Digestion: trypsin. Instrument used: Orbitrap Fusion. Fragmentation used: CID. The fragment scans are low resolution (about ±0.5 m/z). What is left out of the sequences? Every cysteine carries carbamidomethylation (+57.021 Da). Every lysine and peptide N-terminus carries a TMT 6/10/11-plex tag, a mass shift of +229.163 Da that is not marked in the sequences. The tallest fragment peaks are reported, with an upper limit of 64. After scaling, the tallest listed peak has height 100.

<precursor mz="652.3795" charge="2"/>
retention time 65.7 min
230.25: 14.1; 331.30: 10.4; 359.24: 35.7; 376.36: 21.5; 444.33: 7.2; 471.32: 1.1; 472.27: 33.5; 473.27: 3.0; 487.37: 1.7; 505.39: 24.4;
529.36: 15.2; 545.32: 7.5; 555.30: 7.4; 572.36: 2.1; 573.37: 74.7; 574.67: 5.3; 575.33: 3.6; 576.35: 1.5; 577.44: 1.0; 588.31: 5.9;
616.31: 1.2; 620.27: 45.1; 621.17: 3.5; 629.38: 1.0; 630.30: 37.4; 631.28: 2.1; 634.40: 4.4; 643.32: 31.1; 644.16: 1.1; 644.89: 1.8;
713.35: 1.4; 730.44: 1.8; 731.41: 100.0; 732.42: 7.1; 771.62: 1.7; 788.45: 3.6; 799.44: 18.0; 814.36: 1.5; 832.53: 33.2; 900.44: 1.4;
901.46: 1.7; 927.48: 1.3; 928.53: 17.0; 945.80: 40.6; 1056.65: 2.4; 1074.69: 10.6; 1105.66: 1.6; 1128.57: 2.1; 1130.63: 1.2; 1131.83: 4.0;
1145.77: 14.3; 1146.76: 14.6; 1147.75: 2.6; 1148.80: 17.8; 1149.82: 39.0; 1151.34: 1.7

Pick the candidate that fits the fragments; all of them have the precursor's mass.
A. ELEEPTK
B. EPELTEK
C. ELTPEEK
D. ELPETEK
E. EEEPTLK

Answer: C
A count of matched b and y ions gives 9 for A, 7 for B, 11 for C, 9 for D and 5 for E.

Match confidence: 99%
Labelled peaks: a1 at 331.30; b1 at 359.24; y1 at 376.36; a2 at 444.33; b2 at 472.27; y2 at 505.39; a3 at 545.32; b3-18 at 555.30; b3 at 573.37; y3 at 634.40; precursor-18^2 at 643.32; y4 at 731.41; y4 iso1 at 732.42; b5 at 799.44; y5 at 832.53; b6 at 928.53; y6 at 945.80